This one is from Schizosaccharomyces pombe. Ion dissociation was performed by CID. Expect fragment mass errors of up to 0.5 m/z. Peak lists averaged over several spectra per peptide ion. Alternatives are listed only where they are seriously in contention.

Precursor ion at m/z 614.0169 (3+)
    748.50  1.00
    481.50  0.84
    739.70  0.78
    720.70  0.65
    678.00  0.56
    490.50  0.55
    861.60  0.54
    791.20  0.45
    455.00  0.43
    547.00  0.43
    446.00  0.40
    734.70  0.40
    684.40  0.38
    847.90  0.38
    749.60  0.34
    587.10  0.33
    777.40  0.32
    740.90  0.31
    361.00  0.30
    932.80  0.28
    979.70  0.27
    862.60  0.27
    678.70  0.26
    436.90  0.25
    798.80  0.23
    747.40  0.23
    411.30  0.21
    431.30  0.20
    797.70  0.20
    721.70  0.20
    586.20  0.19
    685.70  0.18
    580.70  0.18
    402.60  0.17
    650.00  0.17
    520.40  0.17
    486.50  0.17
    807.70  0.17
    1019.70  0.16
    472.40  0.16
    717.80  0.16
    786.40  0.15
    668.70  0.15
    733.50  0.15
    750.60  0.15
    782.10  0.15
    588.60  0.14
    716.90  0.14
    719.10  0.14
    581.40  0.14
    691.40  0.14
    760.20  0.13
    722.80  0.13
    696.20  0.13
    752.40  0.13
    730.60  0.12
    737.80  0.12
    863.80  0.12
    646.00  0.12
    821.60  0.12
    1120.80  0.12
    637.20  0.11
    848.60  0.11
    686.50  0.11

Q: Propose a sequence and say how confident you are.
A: ILRHAETSAIM[Oxidation]DLLLK [99%]

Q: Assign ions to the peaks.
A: 361.00: b6²⁺ | 446.00: b8-H2O²⁺ | 455.00: b8²⁺ | 486.50: y4 | 490.50: b9²⁺ | 520.40: b4 | 547.00: b10²⁺ | 678.00: b12²⁺ | 720.70: b6 | 721.70: b6 isotope | 730.60: y6-H2O | 734.70: b13²⁺ | 748.50: y6 | 749.60: y6 isotope | 791.20: b14²⁺ | 807.70: y14²⁺ | 821.60: b7 | 847.90: b15²⁺ | 861.60: y7 | 862.60: y7 isotope | 932.80: y8 | 979.70: b9 | 1019.70: y9 | 1120.80: y10

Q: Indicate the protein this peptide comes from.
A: Extragenic suppressor of kinetochore protein 1 (ekc1, O74511), residues 166 to 181.